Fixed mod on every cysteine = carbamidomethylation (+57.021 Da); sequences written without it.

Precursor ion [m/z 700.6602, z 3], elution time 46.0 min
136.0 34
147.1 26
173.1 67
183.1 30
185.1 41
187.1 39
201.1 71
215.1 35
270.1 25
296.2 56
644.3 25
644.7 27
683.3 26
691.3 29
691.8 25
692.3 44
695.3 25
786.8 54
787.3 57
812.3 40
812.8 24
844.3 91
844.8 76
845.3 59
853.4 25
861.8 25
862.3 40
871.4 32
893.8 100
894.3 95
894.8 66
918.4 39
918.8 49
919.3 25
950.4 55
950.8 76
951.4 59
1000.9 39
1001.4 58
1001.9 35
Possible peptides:
1) VTLVDGSFHDVDSSEM(ox)AFK (0.90)
Monoisotopic mass: 2098.9517 Da | Mass error: +3.3 ppm | Explained intensity: 33% | Precursor neutral mass: 2098.959 Da
Fragment annotation:
136.0 34 ?
147.1 26 y1
173.1 67 a2
183.1 30 b2-H2O or y3++
185.1 41 ?
187.1 39 ?
201.1 71 b2
215.1 35 ?
270.1 25 ?
296.2 56 ?
644.3 25 a7
644.7 27 ?
683.3 26 ?
691.3 29 ?
691.8 25 ?
692.3 44 ?
695.3 25 ?
786.8 54 ?
787.3 57 y14++
812.3 40 ?
812.8 24 ?
844.3 91 y15++
844.8 76 ?
845.3 59 ?
853.4 25 ?
861.8 25 ?
862.3 40 ?
871.4 32 ?
893.8 100 y16++
894.3 95 ?
894.8 66 ?
918.4 39 ?
918.8 49 ?
919.3 25 ?
950.4 55 ?
950.8 76 y17++
951.4 59 ?
1000.9 39 ?
1001.4 58 y18++
1001.9 35 ?

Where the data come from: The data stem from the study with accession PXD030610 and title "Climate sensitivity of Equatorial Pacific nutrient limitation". For digestion, trypsin was used. Measured on Orbitrap Fusion. Fragment masses are of low resolution, good to about 0.5 m/z.